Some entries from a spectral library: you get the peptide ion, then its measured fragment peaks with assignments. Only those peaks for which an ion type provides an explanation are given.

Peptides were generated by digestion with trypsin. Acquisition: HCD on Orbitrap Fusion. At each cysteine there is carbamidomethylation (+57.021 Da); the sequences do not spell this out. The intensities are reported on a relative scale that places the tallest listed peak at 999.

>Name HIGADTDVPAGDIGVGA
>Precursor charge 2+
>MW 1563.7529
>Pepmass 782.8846
|m/e|Rel. Int.|annotation|
|-----|-----|-----|
|147.0761|174|y2|
|223.1553|78|a2|
|246.1454|95|y3|
|251.1505|123|b2|
|303.1671|68|y4|
|341.1456|550|internal-PAGD|
|454.2308|76|internal-PAGDI|
|511.2514|148|internal-PAGDIG|
|710.3112|207|b7|
|756.3887|144|y9|
|791.3729|69|b8-H2O|
|809.3792|999|b8|
|1034.4919|66|b11|
|1149.5173|506|b12|
|1262.6049|120|b13|
|1319.6228|265|b14|
|1320.6244|309|b14 isotope|
END
Confidence: near certain, 99%